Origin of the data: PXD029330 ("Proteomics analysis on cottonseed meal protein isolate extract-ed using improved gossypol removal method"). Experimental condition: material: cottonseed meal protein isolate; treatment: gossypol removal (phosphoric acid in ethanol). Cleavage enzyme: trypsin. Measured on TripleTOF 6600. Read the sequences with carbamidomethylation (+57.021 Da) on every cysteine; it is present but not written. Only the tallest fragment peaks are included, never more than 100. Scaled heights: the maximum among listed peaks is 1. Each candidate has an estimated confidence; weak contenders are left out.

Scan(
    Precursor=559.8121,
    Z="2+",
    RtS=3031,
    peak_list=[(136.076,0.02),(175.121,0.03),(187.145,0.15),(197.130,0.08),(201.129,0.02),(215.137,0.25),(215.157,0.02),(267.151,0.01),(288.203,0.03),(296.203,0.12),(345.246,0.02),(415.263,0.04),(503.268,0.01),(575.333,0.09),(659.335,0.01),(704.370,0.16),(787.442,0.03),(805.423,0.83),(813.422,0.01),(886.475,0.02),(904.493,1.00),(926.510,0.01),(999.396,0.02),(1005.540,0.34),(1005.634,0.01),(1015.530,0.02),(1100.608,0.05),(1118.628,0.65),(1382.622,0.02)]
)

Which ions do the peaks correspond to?
y1 +R = 175.121 | y2 +L = 288.203 | y4 +TW = 575.333 | y5 +E = 704.370 | y6 +T = 805.423 | y7 +V = 904.493 | y8 +T = 1005.540 | y8^2+ = 503.268 | b2 +IT = 215.137 | b4 +VT = 415.263 | y7-H2O = 886.475 | b2-H2O = 197.130 | b3-H2O = 296.203 | b7-H2O = 813.422 | b8-H2O = 926.510 | a2 = 187.145 | precursor = 1118.628

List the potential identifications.
1. ITVTETWLR, very high, 99%

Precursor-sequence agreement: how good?
Expected m/z 559.8139; deviation -3.1 ppm.

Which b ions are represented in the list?
b2 and b4.

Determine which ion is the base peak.
The signal at m/z 904.493 is annotated y7: the last 7 residues (VTETWLR), charge 1+.

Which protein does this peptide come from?
Probable bifunctional TENA-E protein (LOC121206408, A0ABM2YRX5), residues 5 to 13; number of other genes with the same peptide: 1.